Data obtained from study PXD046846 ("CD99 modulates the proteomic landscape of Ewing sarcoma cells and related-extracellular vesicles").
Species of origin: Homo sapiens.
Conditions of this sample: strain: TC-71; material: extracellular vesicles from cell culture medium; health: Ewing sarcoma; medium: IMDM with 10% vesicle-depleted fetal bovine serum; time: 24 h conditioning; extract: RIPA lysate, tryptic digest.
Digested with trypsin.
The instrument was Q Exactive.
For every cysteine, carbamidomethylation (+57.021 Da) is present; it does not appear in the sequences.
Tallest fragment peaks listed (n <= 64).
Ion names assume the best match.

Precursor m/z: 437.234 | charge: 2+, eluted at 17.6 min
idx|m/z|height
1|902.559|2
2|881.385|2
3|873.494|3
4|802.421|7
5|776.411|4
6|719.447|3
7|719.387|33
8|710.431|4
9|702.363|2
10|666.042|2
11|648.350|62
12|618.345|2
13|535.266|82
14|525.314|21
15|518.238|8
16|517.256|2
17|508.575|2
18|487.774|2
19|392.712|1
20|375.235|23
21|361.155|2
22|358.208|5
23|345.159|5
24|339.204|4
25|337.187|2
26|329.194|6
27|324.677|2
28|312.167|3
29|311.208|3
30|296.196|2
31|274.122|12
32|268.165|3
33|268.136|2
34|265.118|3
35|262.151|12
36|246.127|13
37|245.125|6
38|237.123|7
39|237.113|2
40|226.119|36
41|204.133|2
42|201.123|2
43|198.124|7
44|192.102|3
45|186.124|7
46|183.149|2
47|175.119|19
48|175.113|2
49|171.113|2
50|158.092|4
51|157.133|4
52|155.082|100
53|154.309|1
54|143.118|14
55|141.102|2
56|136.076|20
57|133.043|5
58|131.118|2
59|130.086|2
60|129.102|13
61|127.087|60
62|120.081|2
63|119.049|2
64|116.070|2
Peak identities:
175.119 y1 +R
262.151 y2 +S
375.235 y3 +L
535.266 y4 +C
268.136 y4++
648.350 y5 +L
324.677 y5++
719.387 y6 +A
776.411 y7 +G
155.082 b2 +[Delta:H(2)C(2)]-AG
226.119 b3 +A
339.204 b4 +L
158.092 y1-NH3
245.125 y2-NH3
358.208 y3-NH3
517.256 y4-H2O
518.238 y4-NH3
702.363 y6-NH3
127.087 a2
198.124 a3
311.208 a4
201.123 int(LS)
246.127 int(LC-CO)
274.122 int(LC)
345.159 int(ALC)
361.155 int(CLS)
133.043 imm C(cam)
Interpretation: [Delta:H(2)C(2)]-AGALCLSR, 85%
Monoisotopic mass: 872.4538 Da; Share of listed intensity explained: 77%; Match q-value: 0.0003